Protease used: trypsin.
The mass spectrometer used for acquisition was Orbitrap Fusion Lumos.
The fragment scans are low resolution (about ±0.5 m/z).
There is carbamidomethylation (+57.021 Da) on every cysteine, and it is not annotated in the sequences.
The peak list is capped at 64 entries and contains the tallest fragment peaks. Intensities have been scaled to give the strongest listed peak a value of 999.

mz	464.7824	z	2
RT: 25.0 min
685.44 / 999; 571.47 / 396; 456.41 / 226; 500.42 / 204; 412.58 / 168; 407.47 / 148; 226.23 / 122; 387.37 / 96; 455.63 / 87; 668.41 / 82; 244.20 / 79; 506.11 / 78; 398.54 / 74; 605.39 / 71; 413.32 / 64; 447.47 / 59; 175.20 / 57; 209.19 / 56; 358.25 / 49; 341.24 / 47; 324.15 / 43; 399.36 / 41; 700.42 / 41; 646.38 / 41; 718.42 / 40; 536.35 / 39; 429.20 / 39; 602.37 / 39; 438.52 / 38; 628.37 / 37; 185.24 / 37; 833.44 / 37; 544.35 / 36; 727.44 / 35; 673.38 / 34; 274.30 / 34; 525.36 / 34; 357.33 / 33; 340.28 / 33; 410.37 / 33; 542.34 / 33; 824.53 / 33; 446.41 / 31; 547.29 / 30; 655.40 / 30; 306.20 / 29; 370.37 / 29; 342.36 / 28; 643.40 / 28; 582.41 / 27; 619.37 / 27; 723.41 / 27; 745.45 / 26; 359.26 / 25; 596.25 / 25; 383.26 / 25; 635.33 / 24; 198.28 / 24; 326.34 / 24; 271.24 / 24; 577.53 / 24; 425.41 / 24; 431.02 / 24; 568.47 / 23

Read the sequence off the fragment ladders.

In neutral form, the 2+ precursor at m/z 464.7824 has a mass of 927.550 Da.

The y ladder begins at 19.018 (water plus a proton) and is read from the C-terminus:
y1 175.20: +156.18 = R
y2 274.30: +99.10 = V
y3 387.37: +113.07 = L/I
y4 500.42: +113.05 = L/I
y5 571.47: +71.05 = A
y6 685.44: +113.97 = N
Delta (MH+ - last y): 243.12 = a gap consistent with D + K/Q, or E + N, or G + W, or R + S

b ions, from the N-terminus, starting at a proton (1.007):
b2 244.20: +243.19 = a gap consistent with D + K/Q, or E + N, or G + W, or R + S
b3 358.25: +114.05 = N
b4 429.20: +70.95 = A
b5 542.34: +113.14 = L/I
b6 655.40: +113.06 = L/I
The whole peptide (MH+ - H2O) lies 255.15 above the last b ion, matching a gap consistent with R + V

Partial sequence: [243.19 Da]NALLVR. Read L as L or I.

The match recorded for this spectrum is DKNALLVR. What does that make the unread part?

Gap 243.19 -> DK (243.122)
Its calculated mass is 927.550 Da, and the precursor gives 927.550.

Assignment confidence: high, 99%
Marked peaks:
mz,ion
175.20,y1+
226.23,b2-H2O+
244.20,b2+
274.30,y2+
340.28,b3-H2O+
341.24,b3-NH3+
358.25,b3+
387.37,y3+
407.47,y7++
429.20,b4+
455.63,precursor-H2O++
500.42,y4+
525.36,b5-NH3+
542.34,b5+
571.47,y5+
655.40,b6+
668.41,y6-NH3+
685.44,y6+